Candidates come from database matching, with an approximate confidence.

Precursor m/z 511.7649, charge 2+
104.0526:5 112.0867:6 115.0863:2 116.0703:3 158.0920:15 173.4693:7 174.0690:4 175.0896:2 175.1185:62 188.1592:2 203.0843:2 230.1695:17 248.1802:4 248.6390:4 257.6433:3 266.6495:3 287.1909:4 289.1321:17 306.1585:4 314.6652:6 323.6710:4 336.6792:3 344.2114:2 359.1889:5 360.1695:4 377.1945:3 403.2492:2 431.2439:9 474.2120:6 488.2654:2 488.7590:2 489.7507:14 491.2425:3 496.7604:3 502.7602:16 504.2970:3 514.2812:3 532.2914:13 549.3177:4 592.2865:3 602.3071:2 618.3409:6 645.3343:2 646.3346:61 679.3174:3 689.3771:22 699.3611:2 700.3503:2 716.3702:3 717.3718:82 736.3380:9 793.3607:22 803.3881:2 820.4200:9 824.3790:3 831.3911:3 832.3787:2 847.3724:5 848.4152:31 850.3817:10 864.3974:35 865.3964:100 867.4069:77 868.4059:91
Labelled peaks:
104.0526,imm M
112.0867,imm R-NH3
158.0920,y1-NH3+
175.0896,AM-CO internal
175.1185,y1+
203.0843,AM internal
230.1695,intact tag
287.1909,b1+
289.1321,y2-NH3+
306.1585,y2+
344.2114,b2+
360.1695,y3-NH3+
377.1945,y3+
403.2492,a3+
431.2439,b3+
474.2120,y4-NH3+
491.2425,y4+
502.7602,prec-H2O++
504.2970,a4+
514.2812,b4-H2O+
532.2914,b4+
592.2865,y5+
618.3409,a5+
646.3346,b5+
679.3174,y6+
689.3771,a6+
699.3611,b6-H2O+
700.3503,b6-NH3+
717.3718,b6+
736.3380,y7+
820.4200,a7+
831.3911,b7-NH3+
848.4152,b7+
Candidates:
* [+229.1629]-GGSTNAMR, 0.99
Modified residues: a TMT 6/10/11-plex tag on the N-terminus
Calculated mass: 1021.5178 Da
Mass error: -2.5 ppm
Intensity explained: 50%
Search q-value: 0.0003
Residues whose order the peaks leave open: none

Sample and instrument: Sample source (organism): Thermochaetoides thermophila. Sample conditions: strain: CGMCC 3.17990; material: mycelium; medium: CCM medium; time: 3 days growth; temperature: 30, 50 and 55 °C mixed in one TMT set; fraction: 4. Protease: trypsin. Note that the data were acquired on Q Exactive Plus with HCD fragmentation.